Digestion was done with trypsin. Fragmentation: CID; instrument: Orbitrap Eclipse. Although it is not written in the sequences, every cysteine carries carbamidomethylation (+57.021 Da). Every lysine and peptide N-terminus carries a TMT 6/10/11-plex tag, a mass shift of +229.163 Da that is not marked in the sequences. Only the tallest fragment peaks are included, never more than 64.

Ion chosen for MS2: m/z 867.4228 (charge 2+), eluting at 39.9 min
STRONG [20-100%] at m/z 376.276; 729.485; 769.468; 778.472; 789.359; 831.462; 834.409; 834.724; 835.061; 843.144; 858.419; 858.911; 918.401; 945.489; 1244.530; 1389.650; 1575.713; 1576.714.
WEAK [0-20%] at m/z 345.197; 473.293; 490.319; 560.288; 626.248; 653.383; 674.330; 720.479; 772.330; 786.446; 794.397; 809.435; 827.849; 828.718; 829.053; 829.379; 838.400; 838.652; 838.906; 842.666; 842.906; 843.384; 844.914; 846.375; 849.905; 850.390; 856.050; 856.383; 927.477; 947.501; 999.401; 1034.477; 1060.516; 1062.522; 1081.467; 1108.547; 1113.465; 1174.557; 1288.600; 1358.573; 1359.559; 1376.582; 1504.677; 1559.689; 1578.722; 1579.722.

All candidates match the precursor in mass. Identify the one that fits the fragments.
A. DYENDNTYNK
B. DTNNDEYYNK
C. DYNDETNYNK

B, i.e. DTNNDEYYNK.

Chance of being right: 0.99
Fragment matches:
376.28: y1
490.32: y2
653.38: y3
945.49: y5
1060.52: y6
1174.56: y7
1288.60: y8
1389.65: y9
345.20: b1
560.29: b3
674.33: b4
789.36: b5
918.40: b6
1081.47: b7
1244.53: b8
1358.57: b9
473.29: y2-NH3
927.48: y5-H2O
772.33: b5-NH3
858.42: parent-H2O++
858.91: parent-NH3++